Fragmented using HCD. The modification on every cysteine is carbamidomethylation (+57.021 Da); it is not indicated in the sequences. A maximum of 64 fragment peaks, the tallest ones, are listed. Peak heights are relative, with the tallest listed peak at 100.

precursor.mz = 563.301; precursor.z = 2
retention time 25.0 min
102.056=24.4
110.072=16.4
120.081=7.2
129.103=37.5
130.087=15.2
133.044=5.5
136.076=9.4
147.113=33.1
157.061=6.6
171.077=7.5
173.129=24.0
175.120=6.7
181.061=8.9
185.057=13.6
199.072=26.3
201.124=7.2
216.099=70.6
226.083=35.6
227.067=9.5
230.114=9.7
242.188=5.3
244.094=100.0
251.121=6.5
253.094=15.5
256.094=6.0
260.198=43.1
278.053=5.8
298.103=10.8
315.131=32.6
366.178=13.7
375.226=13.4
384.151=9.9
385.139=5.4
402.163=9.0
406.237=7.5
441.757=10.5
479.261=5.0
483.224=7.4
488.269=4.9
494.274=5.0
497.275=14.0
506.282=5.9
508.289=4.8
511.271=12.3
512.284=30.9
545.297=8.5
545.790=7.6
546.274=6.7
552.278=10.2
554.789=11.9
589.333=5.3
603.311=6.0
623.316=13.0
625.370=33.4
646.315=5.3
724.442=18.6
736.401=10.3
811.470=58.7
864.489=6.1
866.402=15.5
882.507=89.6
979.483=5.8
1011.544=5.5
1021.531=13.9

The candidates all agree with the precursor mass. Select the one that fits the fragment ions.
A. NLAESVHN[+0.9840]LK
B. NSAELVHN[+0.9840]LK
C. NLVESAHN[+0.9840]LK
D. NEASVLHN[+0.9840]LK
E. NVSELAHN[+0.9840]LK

Best fit: D

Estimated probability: 99%
What each peak is:
102.056 immonium E
110.072 immonium H
129.103 y(1)-H2O
130.087 y(1)-NH3
147.113 y(1)
216.099 a(2)
226.083 b(2)-H2O
227.067 b(2)-NH3
242.188 y(2)-H2O
244.094 b(2)
253.094 int HN[+0.9840]
260.198 y(2)
298.103 b(3)-NH3
315.131 b(3)
366.178 int LHN[+0.9840]
375.226 y(3)
384.151 b(4)-H2O
385.139 b(4)-NH3
402.163 b(4)
406.237 y(7)++
441.757 y(8)++
479.261 int LHN[+0.9840]L
483.224 b(5)-H2O
494.274 y(4)-H2O
497.275 y(9)-H2O++
506.282 y(9)++
512.284 y(4)
554.789 parent-NH3++
625.370 y(5)
724.442 y(6)
811.470 y(7)
864.489 y(8)-H2O
866.402 b(8)
882.507 y(8)
979.483 b(9)
1011.544 y(9)